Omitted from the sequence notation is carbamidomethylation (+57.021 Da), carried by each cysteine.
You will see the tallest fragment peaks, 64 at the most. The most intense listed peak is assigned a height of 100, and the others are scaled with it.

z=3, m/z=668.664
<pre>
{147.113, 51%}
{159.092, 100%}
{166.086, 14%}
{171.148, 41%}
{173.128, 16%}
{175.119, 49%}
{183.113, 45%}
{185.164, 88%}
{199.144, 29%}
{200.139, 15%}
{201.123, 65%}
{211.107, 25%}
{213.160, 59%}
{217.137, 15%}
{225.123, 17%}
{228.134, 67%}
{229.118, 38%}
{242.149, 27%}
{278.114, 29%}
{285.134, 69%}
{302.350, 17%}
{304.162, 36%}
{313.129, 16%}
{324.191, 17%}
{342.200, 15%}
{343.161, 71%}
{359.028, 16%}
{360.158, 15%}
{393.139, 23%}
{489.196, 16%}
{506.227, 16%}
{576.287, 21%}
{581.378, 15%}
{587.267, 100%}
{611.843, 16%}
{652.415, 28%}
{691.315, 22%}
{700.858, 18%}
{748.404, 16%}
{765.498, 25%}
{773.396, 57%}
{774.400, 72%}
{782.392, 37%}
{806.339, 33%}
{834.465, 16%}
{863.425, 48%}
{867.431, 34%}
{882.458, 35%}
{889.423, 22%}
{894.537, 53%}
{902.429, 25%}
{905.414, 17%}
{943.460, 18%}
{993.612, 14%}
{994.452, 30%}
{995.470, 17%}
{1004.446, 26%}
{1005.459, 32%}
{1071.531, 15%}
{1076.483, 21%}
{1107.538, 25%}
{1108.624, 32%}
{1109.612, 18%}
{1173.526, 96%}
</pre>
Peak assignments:
y10++: 587.267
y10+: 1173.526
a2+: 185.164
b2+: 213.160
y1+: 175.119
y6+: 806.339
internal-NYD: 393.139
y5+: 691.315
y4+: 576.287
y9+: 1076.483
y7+: 905.414
internal-LNYD: 506.227
What it could be:
#1 LVLNYDLPGNVDDYTHR | 99%
Modifications: none; Molecular formula: C89H134N24O29; Calculated monoisotopic mass: 2002.9749 Da; Explained intensity: 25%; Protein: RNA helicase (QR46_4242, A0A132NNW3); Protein's organism: Giardia duodenalis; Measured neutral mass: 2002.970 Da; Order not shown by the fragments: L1-V2, L3-L7, G9-N10, Y14-H16

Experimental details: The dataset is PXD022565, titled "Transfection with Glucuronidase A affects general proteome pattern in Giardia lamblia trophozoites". Organism(s): Giardia duodenalis assemblage B. Sample details: strain: WBC6; material: trophozoites; genotype: wild type (untransfected); medium: modified TYI-S-33. Cleavage enzyme: trypsin. Spectra were acquired by HCD fragmentation; the instrument was Q Exactive HF.